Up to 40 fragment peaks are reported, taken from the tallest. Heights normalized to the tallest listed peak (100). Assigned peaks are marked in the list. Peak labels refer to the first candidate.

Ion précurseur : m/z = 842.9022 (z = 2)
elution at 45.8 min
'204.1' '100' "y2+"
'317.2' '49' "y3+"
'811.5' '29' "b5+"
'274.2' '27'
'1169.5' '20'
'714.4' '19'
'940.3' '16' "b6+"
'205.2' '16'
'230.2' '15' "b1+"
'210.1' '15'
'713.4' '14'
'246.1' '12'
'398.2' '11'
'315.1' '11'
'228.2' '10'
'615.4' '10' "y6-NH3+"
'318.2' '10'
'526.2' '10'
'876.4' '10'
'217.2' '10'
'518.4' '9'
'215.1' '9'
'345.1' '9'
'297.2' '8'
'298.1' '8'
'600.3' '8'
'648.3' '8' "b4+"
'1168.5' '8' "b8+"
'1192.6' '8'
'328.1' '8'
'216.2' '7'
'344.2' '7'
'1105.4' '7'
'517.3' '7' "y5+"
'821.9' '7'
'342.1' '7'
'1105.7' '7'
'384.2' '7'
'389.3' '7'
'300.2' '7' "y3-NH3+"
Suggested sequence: [Carbamyl]-WM[Oxidation]DRYEIDSLIGK, 0.45 or [Carbamyl]-W[Oxidation]MDRYEIDSLIGK, 0.45
Protein: Dual specificity tyrosine-phosphorylation-regulated kinase 1A (DYRK1A, Q13627)
Location: 155-167

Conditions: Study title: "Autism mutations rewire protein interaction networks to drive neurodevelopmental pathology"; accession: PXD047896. Sampled organism(s): Homo sapiens. Recorded for this sample: method: Orbitrap Fusion Lumos, label-free. Enzymatic digestion was performed using trypsin. Fragment ions were generated by HCD. The fragment scans are low resolution (about ±0.5 m/z).